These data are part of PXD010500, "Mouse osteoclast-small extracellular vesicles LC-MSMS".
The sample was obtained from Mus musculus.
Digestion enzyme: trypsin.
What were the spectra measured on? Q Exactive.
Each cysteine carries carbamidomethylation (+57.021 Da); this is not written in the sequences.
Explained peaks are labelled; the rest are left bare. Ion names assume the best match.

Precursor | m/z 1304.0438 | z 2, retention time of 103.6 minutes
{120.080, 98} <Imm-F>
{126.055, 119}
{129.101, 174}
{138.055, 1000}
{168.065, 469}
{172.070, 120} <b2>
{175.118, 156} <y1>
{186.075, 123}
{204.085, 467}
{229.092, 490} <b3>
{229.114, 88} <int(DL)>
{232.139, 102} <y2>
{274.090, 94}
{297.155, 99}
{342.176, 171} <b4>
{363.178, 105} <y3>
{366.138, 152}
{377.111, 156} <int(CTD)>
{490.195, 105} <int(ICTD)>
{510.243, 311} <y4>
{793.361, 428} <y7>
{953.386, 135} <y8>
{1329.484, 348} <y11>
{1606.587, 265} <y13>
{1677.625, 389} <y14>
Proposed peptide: NGGICTDLVANYSCECPGEFMGR, near certain
Modified residues: only the fixed ones; Chemical formula: C106H163N31O38S4; Monoisotopic mass: 2606.0658 Da; Error: +2.8 ppm; Explained intensity: 56%; Bonds covered: 12 of 22; Species: Mus musculus; Observed mass: 2606.073 Da; Order taken from the database: N1-G2, C5-V9, N11-Y12, S13-E15, P17-E19